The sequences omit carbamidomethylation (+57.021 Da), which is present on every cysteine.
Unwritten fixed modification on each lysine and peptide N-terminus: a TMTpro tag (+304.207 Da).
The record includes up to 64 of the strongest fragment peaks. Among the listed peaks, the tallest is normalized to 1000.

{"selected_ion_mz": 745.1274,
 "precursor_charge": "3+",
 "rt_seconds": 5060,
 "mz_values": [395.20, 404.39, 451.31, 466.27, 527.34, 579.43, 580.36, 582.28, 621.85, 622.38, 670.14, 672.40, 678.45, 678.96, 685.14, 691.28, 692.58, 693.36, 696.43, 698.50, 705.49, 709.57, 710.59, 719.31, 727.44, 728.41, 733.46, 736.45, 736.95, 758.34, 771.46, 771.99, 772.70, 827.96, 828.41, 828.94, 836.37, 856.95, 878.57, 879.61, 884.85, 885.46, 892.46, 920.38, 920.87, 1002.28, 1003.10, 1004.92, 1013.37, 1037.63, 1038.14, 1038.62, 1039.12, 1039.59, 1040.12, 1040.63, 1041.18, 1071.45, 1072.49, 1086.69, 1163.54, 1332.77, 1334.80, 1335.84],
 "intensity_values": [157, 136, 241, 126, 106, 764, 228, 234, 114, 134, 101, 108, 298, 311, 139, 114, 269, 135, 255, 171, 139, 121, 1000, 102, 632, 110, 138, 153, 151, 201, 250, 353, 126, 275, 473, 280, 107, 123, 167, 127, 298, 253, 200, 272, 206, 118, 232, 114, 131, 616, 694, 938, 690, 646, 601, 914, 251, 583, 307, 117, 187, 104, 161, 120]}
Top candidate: TTLRPQQIIWLGAK (confidence 90%)
Modified residues: only the fixed ones
Molecular formula: C91[13C]14H175N23[15N]4O25
Precursor error: +0.0 ppm
Matched intensity: 17%
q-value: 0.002
Residues whose order the peaks leave open: T1-I8
Matched peaks: 451.31: y1 +K, 579.43: y3 +GA, 692.58: y4 +L, 878.57: y5 +W, 621.85: b8++, 678.45: b9++ +I, 771.46: b10++ +W, 828.41: b11++ +L, 856.95: b12++ +G, 892.46: b13++ +A, 580.36: y3 isotope

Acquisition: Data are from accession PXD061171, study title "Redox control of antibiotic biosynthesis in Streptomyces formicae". The sample originates from Streptomyces formicae. Conditions of this sample: material: whole-cell biomass; medium: SFM agar; time: 5 days growth. The sample was digested using trypsin. Instrument: Orbitrap Eclipse (fragmentation by CID). Fragment masses are of low resolution, good to about 0.5 m/z.